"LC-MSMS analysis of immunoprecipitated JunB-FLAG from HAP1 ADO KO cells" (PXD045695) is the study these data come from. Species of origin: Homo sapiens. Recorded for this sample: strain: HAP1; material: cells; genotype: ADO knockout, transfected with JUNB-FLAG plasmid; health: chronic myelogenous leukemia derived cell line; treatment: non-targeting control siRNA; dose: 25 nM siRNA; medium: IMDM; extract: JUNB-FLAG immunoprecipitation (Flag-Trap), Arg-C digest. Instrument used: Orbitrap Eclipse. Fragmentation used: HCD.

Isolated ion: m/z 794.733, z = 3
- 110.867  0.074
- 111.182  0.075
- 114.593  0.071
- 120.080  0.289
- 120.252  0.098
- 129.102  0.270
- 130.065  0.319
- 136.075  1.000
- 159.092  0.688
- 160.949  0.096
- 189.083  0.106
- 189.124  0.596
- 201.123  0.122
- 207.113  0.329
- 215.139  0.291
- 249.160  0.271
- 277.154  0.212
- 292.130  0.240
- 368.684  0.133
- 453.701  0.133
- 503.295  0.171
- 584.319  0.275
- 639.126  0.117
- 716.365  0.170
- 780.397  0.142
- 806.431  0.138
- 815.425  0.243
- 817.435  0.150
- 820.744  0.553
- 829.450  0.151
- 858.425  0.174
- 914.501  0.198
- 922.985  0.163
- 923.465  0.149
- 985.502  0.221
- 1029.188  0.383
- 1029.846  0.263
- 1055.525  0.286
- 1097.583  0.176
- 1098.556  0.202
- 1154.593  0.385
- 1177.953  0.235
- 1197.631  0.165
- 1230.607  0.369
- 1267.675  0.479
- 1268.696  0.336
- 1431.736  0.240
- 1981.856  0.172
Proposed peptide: SFVGLGPRDPAGIYQAQSWYLG
Posterior probability: 0.90
PTMs: none; Elemental formula: C111H160N28O31; Calculated mass: 2381.1804 Da; Share of listed intensity explained: 37%; Backbone bonds with an ion: 6 of 21; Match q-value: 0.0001; From protein: Nuclear factor 1 C-type (NFIC, P08651); Protein positions: 487-508; Protein's organism: Homo sapiens; Precursor neutral mass: 2381.177 Da; Order not fixed by the main ion series: S1-A11, Y14-A16, Q17-S18, W19-Y20, L21-G22
Ion assignments:
imm F	120.080
imm Y	136.075
imm W	159.092
y2	189.124
a2	207.113
b16-H2O^2+	806.431
b16^2+	815.425
b18^2+	922.985
b11	1097.583
b12	1154.593
b13	1267.675